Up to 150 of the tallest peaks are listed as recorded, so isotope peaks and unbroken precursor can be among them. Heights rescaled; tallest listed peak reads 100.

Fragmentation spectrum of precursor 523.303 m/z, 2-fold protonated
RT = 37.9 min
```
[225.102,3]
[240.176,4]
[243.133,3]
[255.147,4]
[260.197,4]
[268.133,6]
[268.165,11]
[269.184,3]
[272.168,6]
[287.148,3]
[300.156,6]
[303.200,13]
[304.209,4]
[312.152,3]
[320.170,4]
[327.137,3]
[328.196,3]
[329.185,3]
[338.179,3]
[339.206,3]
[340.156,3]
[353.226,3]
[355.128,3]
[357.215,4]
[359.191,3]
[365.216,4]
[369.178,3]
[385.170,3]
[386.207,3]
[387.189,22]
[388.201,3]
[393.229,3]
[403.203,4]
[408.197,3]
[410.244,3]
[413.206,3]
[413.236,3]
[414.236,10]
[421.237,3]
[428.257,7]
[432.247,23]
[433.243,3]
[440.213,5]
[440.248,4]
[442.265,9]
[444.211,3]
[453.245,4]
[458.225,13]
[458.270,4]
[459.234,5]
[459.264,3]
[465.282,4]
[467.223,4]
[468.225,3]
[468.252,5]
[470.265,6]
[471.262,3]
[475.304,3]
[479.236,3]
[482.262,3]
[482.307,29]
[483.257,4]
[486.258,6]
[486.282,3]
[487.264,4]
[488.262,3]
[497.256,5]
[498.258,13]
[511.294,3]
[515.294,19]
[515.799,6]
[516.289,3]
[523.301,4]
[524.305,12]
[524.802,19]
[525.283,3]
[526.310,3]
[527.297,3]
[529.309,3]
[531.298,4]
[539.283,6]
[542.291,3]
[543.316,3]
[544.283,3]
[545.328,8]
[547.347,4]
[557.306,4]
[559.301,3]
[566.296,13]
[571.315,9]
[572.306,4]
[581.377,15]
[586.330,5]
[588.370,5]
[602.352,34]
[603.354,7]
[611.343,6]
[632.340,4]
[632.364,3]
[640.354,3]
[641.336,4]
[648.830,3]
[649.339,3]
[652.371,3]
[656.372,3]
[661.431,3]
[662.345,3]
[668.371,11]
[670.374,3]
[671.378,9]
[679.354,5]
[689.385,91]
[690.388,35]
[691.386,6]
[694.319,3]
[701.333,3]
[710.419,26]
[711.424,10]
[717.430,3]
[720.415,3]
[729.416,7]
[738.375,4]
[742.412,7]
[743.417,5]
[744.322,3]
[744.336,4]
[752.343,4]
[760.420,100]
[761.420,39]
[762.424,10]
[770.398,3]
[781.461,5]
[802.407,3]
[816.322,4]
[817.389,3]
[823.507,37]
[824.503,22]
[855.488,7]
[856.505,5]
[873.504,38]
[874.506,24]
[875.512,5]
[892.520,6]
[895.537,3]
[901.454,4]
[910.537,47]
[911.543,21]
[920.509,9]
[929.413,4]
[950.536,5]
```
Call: ATLASGLEVGK 0.99
Modified residues: none
Elemental formula: C45H80N12O16
Theoretical neutral mass: 1044.5815 Da
Backbone bonds with an ion: 7 of 10
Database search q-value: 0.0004
Taxon: Homo sapiens
Observed mass: 1044.591 Da
Specificity: one end was not made by the enzyme
Residues whose order the peaks leave open: A1-T2, V9-K11
Explained peaks:
* 303.200 = y3 +VGK
* 432.247 = y4 +E
* 545.328 = y5 +L
* 602.352 = y6 +G
* 689.385 = y7 +S
* 760.420 = y8 +A
* 873.504 = y9 +L
* 357.215 = b4
* 414.236 = y4-H2O
* 671.378 = y7-H2O
* 742.412 = y8-H2O
* 855.488 = y9-H2O
* 428.257 = y9-H2O++
* 268.165 = b3-H2O
* 339.206 = b4-H2O
* 483.257 = b6-H2O
* 523.301 = prec++
* 243.133 = int(LE)
* 300.156 = int(GLE)
* 387.189 = int(SGLE)
* 603.354 = y6 isotope
* 690.388 = y7 isotope
* 691.386 = y7 2nd isotope
* 743.417 = y8-H2O isotope
* 761.420 = y8 isotope
* 762.424 = y8 2nd isotope
* 874.506 = y9 isotope
* 875.512 = y9 2nd isotope

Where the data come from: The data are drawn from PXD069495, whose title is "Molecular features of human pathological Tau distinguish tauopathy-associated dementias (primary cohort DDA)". Sample species: Homo sapiens. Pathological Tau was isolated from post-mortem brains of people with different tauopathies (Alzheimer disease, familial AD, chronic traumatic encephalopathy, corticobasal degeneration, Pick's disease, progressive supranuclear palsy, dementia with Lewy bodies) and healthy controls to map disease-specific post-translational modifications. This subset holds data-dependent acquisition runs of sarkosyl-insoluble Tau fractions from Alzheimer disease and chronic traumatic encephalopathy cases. Digestion of the proteins employed trypsin. Acquisition was done on timsTOF Pro.